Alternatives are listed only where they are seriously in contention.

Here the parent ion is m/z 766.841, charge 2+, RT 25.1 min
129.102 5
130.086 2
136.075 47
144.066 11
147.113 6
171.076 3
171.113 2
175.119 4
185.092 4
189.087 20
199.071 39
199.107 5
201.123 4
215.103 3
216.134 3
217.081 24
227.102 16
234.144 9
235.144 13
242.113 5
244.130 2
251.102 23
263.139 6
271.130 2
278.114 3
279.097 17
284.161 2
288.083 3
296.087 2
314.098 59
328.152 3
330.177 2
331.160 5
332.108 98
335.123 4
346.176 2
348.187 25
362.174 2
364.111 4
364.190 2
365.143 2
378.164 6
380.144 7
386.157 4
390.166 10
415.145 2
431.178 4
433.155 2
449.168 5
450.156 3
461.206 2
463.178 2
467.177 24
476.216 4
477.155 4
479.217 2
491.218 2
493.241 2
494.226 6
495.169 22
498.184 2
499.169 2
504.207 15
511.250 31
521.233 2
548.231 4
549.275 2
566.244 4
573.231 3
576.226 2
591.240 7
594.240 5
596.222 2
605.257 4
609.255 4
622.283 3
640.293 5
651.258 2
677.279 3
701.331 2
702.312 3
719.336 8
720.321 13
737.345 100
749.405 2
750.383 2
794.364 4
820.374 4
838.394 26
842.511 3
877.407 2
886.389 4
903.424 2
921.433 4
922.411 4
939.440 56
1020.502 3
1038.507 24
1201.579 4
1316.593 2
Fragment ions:
- y1-H2O, 129.102
- y1-NH3, 130.086
- Imm-Y, 136.075
- y1, 147.113
- internal-TP-CO, 171.113
- a2, 189.087
- b2-H2O, 199.071
- internal-TP, 199.107
- internal-VT, 201.123
- y2-H2O, 216.134
- b2, 217.081
- internal-PE, 227.102
- y2, 234.144
- internal-YV-CO, 235.144
- internal-DY-CO, 251.102
- internal-YV, 263.139
- internal-YN, 278.114
- internal-DY, 279.097
- b3-H2O, 314.098
- internal-TPE, 328.152
- y3-H2O, 330.177
- y3-NH3, 331.160
- b3, 332.108
- y3, 348.187
- internal-YNS, 365.143
- internal-DYV, 378.164
- internal-TDY, 380.144
- internal-PEY, 390.166
- a4, 467.177
- y4-H2O, 493.241
- y4-NH3, 494.226
- b4, 495.169
- internal-PEYN, 504.207
- y4, 511.250
- a5, 566.244
- b5-H2O, 576.226
- internal-PEYNS, 591.240
- b5, 594.240
- y5-H2O, 622.283
- y5, 640.293
- b6-H2O, 677.279
- y6-H2O, 719.336
- y6-NH3, 720.321
- y6, 737.345
- y7-H2O, 820.374
- y7, 838.394
- y8-H2O, 921.433
- y8-NH3, 922.411
- y8, 939.440
- y9-H2O, 1020.502
- y9, 1038.507
- y10, 1201.579
- y11, 1316.593
Interpretation: DTDYVTTPEYNSK
P(correct): 99%
Next best: nothing close
Calculated monoisotopic mass: 1531.6678 Da
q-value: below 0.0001
Order not shown by the fragments: D1-T2

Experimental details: For digestion, trypsin was used. Tandem mass spectra were obtained on Q Exactive by means of HCD fragmentation.